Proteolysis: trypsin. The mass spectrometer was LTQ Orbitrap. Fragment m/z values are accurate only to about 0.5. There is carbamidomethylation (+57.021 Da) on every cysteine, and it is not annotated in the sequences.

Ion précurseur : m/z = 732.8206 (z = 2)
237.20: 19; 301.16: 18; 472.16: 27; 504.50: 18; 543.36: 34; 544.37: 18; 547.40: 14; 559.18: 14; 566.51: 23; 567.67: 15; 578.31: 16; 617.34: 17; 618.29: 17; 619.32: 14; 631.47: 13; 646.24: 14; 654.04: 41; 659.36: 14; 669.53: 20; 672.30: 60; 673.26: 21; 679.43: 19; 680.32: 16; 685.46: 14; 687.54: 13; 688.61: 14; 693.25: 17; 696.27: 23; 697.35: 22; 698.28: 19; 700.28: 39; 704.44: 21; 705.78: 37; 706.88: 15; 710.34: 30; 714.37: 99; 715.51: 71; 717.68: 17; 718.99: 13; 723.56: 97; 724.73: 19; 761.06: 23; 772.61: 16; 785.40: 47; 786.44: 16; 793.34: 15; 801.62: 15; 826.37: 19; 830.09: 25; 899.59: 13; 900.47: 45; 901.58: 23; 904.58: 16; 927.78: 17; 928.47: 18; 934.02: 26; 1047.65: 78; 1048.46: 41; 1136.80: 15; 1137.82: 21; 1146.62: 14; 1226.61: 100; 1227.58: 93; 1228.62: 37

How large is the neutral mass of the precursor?
Subtract 1.00728 from the m/z and multiply the result by 2: 1463.627 Da.

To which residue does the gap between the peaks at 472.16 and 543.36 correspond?
Measured gap 71.20 versus residue mass 71.04: a match to alanine (A).

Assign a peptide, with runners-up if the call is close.
ASCVFDIEACHR - 0.99

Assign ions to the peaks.
y(3): 472.16
y(4): 543.36
y(5): 672.30
y(6): 785.40
y(7): 900.47
y(8): 1047.65
y(9): 1146.62
y(10)++: 654.04
b(7): 793.34
b(3)-H2O: 301.16
prec-H2O++: 723.56
y(5) isotope: 673.26
y(6) isotope: 786.44
y(7) isotope: 901.58
y(8) isotope: 1048.46

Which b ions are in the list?
b7.

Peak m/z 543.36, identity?
m/z 543.36 is assigned as y(4), that is, the last 4 residues (ACHR), charge 1+.